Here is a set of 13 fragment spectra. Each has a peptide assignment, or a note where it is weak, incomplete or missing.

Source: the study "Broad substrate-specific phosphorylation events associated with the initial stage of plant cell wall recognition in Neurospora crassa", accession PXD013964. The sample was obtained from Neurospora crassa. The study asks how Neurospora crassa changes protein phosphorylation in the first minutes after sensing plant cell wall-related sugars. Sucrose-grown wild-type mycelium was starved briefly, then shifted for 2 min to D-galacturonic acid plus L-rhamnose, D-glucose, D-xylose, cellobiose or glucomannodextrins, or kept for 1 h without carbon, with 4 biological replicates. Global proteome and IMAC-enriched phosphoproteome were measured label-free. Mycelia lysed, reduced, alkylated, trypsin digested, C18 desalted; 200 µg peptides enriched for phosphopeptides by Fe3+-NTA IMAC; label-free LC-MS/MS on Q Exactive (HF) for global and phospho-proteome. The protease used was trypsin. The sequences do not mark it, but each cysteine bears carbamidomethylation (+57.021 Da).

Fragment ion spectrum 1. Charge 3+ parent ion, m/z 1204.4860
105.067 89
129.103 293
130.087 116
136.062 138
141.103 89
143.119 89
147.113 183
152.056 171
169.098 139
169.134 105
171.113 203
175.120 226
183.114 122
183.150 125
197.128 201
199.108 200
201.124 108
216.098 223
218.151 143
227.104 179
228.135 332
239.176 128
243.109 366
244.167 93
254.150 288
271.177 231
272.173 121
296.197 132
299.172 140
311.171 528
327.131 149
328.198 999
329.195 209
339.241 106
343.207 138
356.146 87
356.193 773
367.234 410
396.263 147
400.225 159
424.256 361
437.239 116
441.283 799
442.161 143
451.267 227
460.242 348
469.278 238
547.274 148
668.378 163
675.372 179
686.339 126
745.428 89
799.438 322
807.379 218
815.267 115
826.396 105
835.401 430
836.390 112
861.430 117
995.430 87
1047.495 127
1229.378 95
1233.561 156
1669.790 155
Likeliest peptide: LGGAGLPGGDDEEDS[+79.9663]DDDM[+15.9949]PPLEGEGEADKAEEAK (fairly high, 90%)
Peaks accounted for: y1-H2O 129.103, y1-NH3 130.087, a2 143.119, y1 147.113, b2 171.113, y2-NH3 201.124, y2 218.151, b3 228.135, GGAG internal 243.109, a4 271.177, b4 299.172, PGGD internal 327.131, a5 328.198, b5 356.193, PPLE internal 437.239, a6 441.283, PGGDD internal 442.161, b6-H2O 451.267, b6 469.278, y5 547.274, y6 675.372, y16-H2O 2+ 826.396, y16 2+ 835.401, y8 861.430, y10 1047.495, y12 1233.561, y16 1669.790

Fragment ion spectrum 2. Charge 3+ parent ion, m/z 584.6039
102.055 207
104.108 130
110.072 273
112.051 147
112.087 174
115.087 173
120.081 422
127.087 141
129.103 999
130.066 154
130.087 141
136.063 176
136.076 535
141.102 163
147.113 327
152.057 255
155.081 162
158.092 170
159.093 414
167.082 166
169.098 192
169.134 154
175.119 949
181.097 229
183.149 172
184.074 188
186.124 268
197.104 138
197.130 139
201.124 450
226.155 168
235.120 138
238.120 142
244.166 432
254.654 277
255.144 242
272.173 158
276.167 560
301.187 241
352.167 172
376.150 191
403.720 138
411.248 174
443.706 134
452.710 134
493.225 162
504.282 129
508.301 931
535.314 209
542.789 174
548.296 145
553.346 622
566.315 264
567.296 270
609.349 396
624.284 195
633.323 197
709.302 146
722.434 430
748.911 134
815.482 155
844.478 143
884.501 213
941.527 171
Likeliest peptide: S[+79.9663]SAGRNS[+79.9663]PLLTPHVR (low, 45%) / SS[+79.9663]AGRNS[+79.9663]PLLTPHVR (low, 40%)
Localization is not certain.
Peaks accounted for, assuming the first: imm. H 110.072, imm. R-NH3 112.087, y1-NH3 158.092, y1 175.119, y4 2+ 254.654, y3 411.248, y4 508.301, y5 609.349, y6 722.434

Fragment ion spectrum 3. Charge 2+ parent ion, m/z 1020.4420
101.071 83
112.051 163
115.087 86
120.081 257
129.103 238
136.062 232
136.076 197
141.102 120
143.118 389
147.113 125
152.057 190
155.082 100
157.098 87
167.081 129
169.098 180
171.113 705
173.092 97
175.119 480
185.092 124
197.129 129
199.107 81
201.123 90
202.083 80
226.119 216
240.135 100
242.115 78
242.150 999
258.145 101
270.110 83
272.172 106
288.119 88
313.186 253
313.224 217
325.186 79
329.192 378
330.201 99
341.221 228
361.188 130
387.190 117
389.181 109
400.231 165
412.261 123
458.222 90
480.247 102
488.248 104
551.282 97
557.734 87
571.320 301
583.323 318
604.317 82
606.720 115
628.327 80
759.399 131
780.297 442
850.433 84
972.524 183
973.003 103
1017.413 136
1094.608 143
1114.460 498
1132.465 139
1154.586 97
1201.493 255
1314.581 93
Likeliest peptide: AVAVATDISPPAS[+79.9663]PCGMCR (high, 98%)
Peaks accounted for: a2 143.118, b2 171.113, y1 175.119, b3 242.150, ATD-H2O internal 270.110, ATD internal 288.119, a4 313.224, b4 341.221, VATD internal 387.190, b5 412.261, y10-H3PO4 2+ 557.734, y10 2+ 606.720, b7 628.327, y6 780.297, y9-H3PO4 1017.413, y10-H3PO4 1114.460, y11-H3PO4 1201.493, y12-H3PO4 1314.581

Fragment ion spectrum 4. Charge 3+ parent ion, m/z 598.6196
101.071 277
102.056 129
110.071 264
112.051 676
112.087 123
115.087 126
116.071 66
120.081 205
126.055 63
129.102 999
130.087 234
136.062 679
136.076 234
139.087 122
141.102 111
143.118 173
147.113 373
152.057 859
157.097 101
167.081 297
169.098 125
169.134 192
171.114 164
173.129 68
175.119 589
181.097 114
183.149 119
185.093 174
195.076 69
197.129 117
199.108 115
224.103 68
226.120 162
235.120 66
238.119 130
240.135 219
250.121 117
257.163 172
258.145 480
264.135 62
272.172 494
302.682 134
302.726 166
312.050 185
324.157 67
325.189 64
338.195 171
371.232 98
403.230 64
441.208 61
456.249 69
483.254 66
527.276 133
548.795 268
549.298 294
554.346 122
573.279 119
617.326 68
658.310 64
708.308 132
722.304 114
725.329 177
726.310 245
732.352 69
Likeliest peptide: KELPSS[+79.9663]PAATDDVANAK (low, 50%) / KELPS[+79.9663]SPAATDDVANAK (very low, 30%) / KELPSSPAAT[+79.9663]DDVANAK (very low, 5%)
Localization is not certain.
Peaks accounted for, assuming the first: imm. E 102.056, y1-H2O 129.102, y1-NH3 130.087, y1 147.113, b2-H2O 240.135, b2 258.145, b3 371.232, y4 403.230, y6 617.326, y7 732.352

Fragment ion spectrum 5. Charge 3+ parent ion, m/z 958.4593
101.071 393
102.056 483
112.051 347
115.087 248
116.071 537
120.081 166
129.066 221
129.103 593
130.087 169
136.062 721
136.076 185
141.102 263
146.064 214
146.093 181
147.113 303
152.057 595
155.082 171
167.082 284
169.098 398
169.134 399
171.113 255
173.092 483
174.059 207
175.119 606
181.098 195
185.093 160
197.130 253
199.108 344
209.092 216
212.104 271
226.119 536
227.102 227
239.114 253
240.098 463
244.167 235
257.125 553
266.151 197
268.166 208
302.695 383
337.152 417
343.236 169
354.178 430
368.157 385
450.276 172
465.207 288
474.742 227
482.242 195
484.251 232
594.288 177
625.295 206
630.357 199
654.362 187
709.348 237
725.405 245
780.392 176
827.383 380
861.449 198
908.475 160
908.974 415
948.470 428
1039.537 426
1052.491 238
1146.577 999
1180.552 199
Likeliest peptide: [-17.0265]-QPQQPHQPQQS[+79.9663]PVALPTPASVASSSSR (fairly high, 90%)
Peaks accounted for: imm. Q 101.071, y1 175.119, a2 181.098, b2 209.092, PVA internal 268.166, b3 337.152, PQQ internal 354.178, b4 465.207, y10 2+ 474.742, y6 594.288, b11-H3PO4 2+ 625.295, y8 780.392, b7 827.383, y10 948.470, b9 1052.491, y12 1146.577, b10 1180.552

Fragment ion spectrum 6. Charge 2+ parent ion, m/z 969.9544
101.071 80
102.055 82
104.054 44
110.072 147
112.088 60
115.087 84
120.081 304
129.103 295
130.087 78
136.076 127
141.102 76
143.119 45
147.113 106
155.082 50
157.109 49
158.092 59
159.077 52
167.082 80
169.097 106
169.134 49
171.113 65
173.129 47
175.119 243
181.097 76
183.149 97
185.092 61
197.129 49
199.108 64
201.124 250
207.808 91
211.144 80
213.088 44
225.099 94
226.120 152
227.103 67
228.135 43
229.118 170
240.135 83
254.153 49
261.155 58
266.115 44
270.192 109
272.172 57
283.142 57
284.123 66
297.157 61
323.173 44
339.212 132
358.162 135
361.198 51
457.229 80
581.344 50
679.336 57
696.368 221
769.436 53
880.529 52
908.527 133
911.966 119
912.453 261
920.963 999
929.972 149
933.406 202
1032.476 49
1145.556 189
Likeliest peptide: RLS[+79.9663]LEDLVPCCNAVGR (fairly high, 90%)
Peaks accounted for: imm. E 102.055, imm. R-NH3 112.088, y1-H2O 157.109, y1-NH3 158.092, y1 175.119, AVG internal 228.135, b2 270.192, b3-H3PO4 339.212, LED internal 358.162, EDLV internal 457.229, b5-H3PO4 581.344, b6-H3PO4 696.368, b8-H3PO4 908.527, precursor-H3PO4 2+ 920.963, y8 933.406, y9 1032.476, y10 1145.556

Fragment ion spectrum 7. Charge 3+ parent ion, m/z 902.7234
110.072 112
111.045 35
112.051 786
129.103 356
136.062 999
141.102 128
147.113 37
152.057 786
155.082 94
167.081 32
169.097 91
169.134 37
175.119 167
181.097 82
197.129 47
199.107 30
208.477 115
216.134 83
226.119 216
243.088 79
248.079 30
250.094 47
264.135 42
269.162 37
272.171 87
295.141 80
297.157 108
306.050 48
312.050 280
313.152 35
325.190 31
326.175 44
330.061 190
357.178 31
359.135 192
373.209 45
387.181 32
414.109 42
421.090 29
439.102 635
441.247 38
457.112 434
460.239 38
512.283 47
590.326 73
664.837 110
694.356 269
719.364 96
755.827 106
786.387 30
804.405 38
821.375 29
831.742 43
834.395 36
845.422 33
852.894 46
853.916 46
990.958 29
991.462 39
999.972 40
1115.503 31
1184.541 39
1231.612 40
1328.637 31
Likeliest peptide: APGASKPVEVKDES[+79.9663]TS[+79.9663]EDETSNLR (low, 40%) / APGASKPVEVKDEST[+79.9663]S[+79.9663]EDETSNLR (very low, 25%) / APGASKPVEVKDES[+79.9663]T[+79.9663]SEDETSNLR (very low, 20%)
Localization is not certain.
Peaks accounted for, assuming the first: a2 141.102, b2 169.097, y1 175.119, b3 226.119, a4 269.162, b4 297.157, b6 512.283, y5 590.326, y6 719.364, y7 834.395

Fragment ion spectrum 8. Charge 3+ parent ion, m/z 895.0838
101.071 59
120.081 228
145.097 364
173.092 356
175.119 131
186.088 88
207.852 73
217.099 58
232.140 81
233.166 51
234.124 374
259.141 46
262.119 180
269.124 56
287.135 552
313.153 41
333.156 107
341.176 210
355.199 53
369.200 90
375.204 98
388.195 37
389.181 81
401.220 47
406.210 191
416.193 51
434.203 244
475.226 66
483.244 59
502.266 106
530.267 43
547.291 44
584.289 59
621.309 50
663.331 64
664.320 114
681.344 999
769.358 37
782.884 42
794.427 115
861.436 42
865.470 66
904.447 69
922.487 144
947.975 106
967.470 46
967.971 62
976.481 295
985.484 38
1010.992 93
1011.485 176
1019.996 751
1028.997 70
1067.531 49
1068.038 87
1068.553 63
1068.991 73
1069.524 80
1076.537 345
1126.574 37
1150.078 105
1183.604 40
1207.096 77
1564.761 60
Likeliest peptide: TANFLSGSSRPQS[+79.9663]SGGFGAIPTNHGR (low, 55%) / TANFLSGSSRPQSS[+79.9663]GGFGAIPTNHGR (low, 40%)
Localization is not certain.
Peaks accounted for, assuming the first: imm. Q 101.071, imm. F 120.081, a2 145.097, b2 173.092, y1 175.119, AN internal 186.088, y2 232.140, NF-CO internal 234.124, a3 259.141, NF internal 262.119, b3-H2O 269.124, b3 287.135, PTN internal 313.153, ANF internal 333.156, y6 2+ 341.176, y3 369.200, NFL internal 375.204, GSSR internal 388.195, a4 406.210, b4-H2O 416.193, b4 434.203, y4 483.244, b5-NH3 530.267, b5 547.291, y5 584.289, y6-H2O 663.331, y6-NH3 664.320, y6 681.344, y16-H3PO4 2+ 782.884, y7 794.427, y8 865.470, y18-H3PO4 2+ 904.447, y9 922.487, y19-H3PO4 2+ 947.975, y20-H3PO4 2+ 976.481, y21-H3PO4 2+ 1019.996, y21 2+ 1068.991, y22-H3PO4 2+ 1076.537, y11 1126.574, y23-H3PO4 2+ 1150.078, y12 1183.604, y24-H3PO4 2+ 1207.096, y16-H3PO4 1564.761

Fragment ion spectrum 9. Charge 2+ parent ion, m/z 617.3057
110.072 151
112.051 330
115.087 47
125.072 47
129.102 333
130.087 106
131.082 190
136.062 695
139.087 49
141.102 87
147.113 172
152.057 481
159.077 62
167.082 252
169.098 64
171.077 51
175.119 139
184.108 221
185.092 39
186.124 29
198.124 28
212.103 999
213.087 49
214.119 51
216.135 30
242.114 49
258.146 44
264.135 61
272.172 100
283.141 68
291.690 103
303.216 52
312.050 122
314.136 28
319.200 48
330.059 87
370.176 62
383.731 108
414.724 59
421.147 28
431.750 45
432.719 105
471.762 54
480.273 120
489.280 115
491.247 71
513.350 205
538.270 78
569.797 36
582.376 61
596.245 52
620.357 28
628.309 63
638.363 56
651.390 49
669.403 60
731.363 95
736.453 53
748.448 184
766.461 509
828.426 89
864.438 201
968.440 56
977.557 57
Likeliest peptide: SAPNPSS[+79.9663]PIRK (high, 98%)
Peaks accounted for: y1-H2O 129.102, y1-NH3 130.087, a2 131.082, y1 147.113, b2 159.077, APN internal 283.141, y5-H3PO4 2+ 291.690, y2 303.216, b4 370.176, y7-H3PO4 2+ 383.731, y7 2+ 432.719, y9-H3PO4 2+ 489.280, y4 513.350, y9 2+ 538.270, y5-H3PO4 582.376, y6-H3PO4 669.403, y7-H3PO4 766.461, y7 864.438, y9-H3PO4 977.557

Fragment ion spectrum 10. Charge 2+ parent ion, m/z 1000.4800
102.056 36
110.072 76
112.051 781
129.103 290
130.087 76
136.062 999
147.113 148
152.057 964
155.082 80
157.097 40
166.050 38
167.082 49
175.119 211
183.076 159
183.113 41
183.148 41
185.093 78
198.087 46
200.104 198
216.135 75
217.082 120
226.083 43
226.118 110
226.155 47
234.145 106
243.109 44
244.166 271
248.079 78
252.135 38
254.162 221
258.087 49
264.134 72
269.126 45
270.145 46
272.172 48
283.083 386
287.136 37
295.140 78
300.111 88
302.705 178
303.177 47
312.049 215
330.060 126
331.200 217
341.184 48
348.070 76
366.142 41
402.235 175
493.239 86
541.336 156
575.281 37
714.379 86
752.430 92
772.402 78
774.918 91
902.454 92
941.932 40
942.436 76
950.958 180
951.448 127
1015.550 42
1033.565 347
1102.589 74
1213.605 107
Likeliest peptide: LSSANGAAQS[+79.9663]PPSPNPISPK (fairly high, 90%)
Peaks accounted for: y1-H2O 129.103, y1-NH3 130.087, y1 147.113, b2-H2O 183.113, y2-H2O 226.155, y2 244.166, b3-H2O 270.145, y3 331.200, b4-H2O 341.184, y5 541.336, y7 752.430, y16-H3PO4 2+ 772.402, y10-H2O 1015.550, y10 1033.565, y11-H3PO4 1102.589

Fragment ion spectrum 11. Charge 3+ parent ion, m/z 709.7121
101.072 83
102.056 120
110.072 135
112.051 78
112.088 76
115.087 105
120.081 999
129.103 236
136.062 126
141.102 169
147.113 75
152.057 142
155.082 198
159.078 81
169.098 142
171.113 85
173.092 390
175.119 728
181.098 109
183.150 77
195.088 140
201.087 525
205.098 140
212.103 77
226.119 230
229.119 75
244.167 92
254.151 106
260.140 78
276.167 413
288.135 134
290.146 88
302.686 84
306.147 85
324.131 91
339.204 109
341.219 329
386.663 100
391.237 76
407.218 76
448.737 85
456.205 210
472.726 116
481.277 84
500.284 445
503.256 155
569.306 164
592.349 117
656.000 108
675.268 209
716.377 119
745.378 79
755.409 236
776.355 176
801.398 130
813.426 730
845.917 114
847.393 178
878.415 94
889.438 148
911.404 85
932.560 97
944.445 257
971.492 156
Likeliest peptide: ATRDPTIVAT[+79.9663]APQILGTPPK (low, 45%) / ATRDPTIVATAPQILGT[+79.9663]PPK (low, 40%)
Localization is not certain.
Peaks accounted for, assuming the first: imm. Q 101.072, imm. R-NH3 112.088, y1-H2O 129.103, y1 147.113, b2-H2O 155.082, y3 2+ 171.113, b2 173.092, y2 244.167, y3 341.219, y5-H2O 481.277, b7 755.409, y9-H2O 932.560

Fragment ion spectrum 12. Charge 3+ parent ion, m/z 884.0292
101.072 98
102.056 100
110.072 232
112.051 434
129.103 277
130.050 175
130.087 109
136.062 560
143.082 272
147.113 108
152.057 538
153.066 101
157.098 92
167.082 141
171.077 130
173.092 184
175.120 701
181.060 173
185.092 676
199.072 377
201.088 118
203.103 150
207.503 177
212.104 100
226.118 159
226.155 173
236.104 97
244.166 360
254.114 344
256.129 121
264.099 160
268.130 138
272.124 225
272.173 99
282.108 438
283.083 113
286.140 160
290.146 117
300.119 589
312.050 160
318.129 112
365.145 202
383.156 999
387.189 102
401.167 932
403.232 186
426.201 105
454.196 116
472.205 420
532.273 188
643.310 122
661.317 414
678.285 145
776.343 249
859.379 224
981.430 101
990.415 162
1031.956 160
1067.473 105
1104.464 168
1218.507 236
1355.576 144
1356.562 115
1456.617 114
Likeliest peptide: [+42.0106]-SSTTATTTTTTTHNNMT[+79.9663]DEELDR (high, 99%)
Peaks accounted for: a1 102.056, imm. H 110.072, b1 130.050, TA internal 173.092, y1 175.120, TT-H2O internal 185.092, b2-H2O 199.072, TT internal 203.103, y2 290.146, b3-H2O 300.119, b3 318.129, b4-H2O 401.167, y3 403.232, b5-H2O 472.205, y4 532.273, y5-H2O 643.310, y5 661.317, y11-H3PO4 2+ 678.285, y6 776.343, y7-H3PO4 859.379, y17-H3PO4 2+ 981.430, y8-H3PO4 990.415, y18-H3PO4 2+ 1031.956, y19-H3PO4 2+ 1067.473, y9-H3PO4 1104.464, y10-H3PO4 1218.507, y11-H3PO4 1355.576, y12-H3PO4 1456.617

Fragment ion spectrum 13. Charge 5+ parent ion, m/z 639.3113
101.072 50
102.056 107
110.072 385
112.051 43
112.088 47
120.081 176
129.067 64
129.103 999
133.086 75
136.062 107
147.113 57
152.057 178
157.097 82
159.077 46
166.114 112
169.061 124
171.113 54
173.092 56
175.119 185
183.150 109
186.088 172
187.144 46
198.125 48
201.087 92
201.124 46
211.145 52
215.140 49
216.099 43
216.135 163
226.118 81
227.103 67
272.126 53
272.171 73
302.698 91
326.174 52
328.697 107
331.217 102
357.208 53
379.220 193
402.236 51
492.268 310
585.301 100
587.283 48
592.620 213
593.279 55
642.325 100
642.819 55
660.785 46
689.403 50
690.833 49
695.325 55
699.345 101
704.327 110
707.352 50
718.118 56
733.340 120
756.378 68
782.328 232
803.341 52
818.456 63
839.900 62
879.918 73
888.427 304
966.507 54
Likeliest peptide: GVS[+79.9663]PRPIEGTGASKPSGHNNGEPETPVERR (fairly high, 85%)
Peaks accounted for: GA-CO internal 101.072, imm. E 102.056, imm. H 110.072, imm. R-NH3 112.088, GA internal 129.067, a2 129.103, b2 157.097, GT internal 159.077, y2 2+ 166.114, y1 175.119, PI-CO internal 183.150, SK-H2O internal 198.125, PI internal 211.145, GTG internal 216.099, SK internal 216.135, b3-H3PO4 226.118, EP internal 227.103, PVE internal 326.174, y5 2+ 328.697, y2 331.217, y6 2+ 379.220, y8 2+ 492.268, y10 2+ 585.301, y16 3+ 592.620, y11 2+ 642.325, y12-NH3 2+ 690.833, y12 2+ 699.345, b8-H3PO4 818.456, y15 2+ 839.900, y16-NH3 2+ 879.918, y16 2+ 888.427, y8-NH3 966.507